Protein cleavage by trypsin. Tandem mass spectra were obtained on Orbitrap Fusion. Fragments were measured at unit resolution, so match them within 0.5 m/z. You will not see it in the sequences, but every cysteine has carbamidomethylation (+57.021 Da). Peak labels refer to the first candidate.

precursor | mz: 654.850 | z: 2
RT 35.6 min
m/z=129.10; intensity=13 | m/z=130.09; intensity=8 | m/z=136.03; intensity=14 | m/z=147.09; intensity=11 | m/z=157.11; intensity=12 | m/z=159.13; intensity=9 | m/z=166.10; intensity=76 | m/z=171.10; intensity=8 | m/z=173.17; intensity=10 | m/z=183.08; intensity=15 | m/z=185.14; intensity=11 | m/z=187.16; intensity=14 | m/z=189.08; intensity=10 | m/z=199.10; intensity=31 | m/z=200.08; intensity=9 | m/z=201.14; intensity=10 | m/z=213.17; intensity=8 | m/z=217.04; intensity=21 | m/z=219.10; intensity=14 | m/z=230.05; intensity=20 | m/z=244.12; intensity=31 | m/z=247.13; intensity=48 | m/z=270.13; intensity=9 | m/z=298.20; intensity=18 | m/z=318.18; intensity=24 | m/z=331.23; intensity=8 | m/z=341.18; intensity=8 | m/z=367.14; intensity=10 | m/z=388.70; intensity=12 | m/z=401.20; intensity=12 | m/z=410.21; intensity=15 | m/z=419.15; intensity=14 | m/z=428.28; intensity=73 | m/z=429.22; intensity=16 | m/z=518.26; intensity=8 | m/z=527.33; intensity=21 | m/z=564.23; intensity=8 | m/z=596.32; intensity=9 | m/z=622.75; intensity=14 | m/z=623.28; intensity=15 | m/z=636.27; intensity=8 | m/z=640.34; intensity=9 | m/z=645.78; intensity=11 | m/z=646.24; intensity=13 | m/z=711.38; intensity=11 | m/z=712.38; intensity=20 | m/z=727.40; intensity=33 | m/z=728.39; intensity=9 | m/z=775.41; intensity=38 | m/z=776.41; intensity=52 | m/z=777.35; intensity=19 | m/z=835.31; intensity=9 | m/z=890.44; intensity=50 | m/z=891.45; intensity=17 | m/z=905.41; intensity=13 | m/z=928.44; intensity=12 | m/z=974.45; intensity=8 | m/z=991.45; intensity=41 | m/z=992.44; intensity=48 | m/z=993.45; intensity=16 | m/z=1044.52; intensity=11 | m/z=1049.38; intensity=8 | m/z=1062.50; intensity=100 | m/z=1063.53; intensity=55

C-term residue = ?
Lysine, symbol K.

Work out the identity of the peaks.
m/z 147.09: y1 +K
m/z 244.12: y2 +P
m/z 331.23: y3 +S
m/z 428.28: y4 +P
m/z 640.34: y6 +VI
m/z 727.40: y7 +S
m/z 890.44: y8 +Y
m/z 991.45: y9 +T
m/z 318.18: b3 +VMS
m/z 419.15: b4 +T
m/z 129.10: y1-18
m/z 410.21: y4-18
m/z 974.45: y9-17
m/z 213.17: b2-18
m/z 401.20: b4-18
m/z 564.23: b5-18
m/z 645.78: precursor-18^2
m/z 136.03: Imm-Y
m/z 429.22: y4 isotope
m/z 728.39: y7 isotope
m/z 891.45: y8 isotope

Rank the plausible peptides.
VMSTYSVIPSPK
Confidence: probable, 95%
Other candidates: n/a

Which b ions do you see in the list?
b3 and b4.

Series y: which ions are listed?
y1, y2, y3, y4, y6, y7, y8 and y9.

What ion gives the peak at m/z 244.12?
mz=244.12; ion=y2; description=the last 2 residues (PK), charge 1+